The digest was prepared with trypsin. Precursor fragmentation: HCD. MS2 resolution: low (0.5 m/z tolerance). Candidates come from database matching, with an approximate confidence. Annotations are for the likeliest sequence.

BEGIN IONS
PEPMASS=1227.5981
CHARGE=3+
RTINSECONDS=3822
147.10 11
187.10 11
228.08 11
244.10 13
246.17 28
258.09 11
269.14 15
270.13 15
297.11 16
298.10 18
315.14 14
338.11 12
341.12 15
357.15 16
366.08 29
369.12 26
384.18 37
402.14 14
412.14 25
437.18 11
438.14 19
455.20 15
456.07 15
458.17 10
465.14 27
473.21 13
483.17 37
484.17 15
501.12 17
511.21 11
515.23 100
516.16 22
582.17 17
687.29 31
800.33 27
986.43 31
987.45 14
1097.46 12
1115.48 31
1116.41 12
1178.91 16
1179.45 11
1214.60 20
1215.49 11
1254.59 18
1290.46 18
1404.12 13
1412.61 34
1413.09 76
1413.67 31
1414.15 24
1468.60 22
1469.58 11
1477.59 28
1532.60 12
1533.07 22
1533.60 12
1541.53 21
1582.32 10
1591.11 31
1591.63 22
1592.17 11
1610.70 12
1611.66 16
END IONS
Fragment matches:
- y1, 147.10
- y2, 246.17
- y4, 458.17
- y5, 515.23
- y5++, 258.09
- y7, 687.29
- y8, 800.33
- y10, 986.43
- y11, 1115.48
- y12, 1214.60
- y26++, 1413.09
- y27++, 1477.59
- y28++, 1541.53
- y29++, 1591.11
- b2, 187.10
- b3, 244.10
- b4, 315.14
- b5, 402.14
- b6, 501.12
- y2-H2O, 228.08
- b4-H2O, 297.11
- b5-H2O, 384.18
- b6-H2O, 483.17
- b7-H2O, 582.17
- a6, 473.21
- b6-H2O M+1, 484.17
- y5 M+1, 516.16
- y10 M+1, 987.45
- y11 M+1, 1116.41
- y12 M+1, 1215.49
Assignment: EGGASVVQEPELEGSRQELDVEKVEGELGDGPDVK
Posterior probability: 99%
PTMs: none
Calculated mass: 3679.7701 Da
Error: +0.7 ppm
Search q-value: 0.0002